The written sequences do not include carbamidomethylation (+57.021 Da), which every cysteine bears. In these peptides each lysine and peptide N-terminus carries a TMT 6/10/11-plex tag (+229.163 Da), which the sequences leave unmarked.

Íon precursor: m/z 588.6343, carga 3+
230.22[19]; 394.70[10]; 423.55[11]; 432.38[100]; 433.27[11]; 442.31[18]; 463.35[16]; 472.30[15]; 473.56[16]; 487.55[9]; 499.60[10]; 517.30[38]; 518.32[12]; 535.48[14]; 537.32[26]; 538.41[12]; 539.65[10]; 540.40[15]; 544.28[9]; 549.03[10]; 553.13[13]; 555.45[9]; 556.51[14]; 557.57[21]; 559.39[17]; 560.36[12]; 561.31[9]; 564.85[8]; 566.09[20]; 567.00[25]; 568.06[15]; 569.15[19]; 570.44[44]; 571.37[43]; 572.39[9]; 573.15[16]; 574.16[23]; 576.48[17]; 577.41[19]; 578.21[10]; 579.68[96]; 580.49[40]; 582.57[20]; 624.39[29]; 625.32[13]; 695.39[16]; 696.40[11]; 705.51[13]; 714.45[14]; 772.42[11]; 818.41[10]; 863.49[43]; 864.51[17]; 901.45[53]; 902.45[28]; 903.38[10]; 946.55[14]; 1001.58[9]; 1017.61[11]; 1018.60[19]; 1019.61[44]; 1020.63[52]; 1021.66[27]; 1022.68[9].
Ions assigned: [(432.38, "y8++"), (901.45, "b7"), (863.49, "y8"), (517.30, "b3"), (624.39, "y5"), (902.45, "b7 iso1"), (537.32, "y4"), (864.51, "y8 iso1"), (695.39, "y6"), (540.40, "y10++"), (535.48, "b9++"), (625.32, "y5 iso1"), (538.41, "y4 iso1"), (518.32, "b3 iso1"), (772.42, "b6")]
Matches:
1. TADAPSEPAASPHQR 99%
Modifications: only the fixed ones; Elemental formula: C71[13C]4H119N22[15N]O26; Calculated mass: 1762.8801 Da; Share of listed intensity explained: 32%; Bonds covered: 7 of 14; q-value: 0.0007; Organism: Homo sapiens; Residues the ladder does not order: T1-D3, A4-P5, P8-A9, P12-R15

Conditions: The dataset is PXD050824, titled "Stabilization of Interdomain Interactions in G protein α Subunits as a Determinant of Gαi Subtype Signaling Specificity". Sample source (organism): Homo sapiens. The sample was digested using trypsin. Instrument: Orbitrap Fusion (fragmentation by CID). MS2 resolution: low (0.5 m/z tolerance).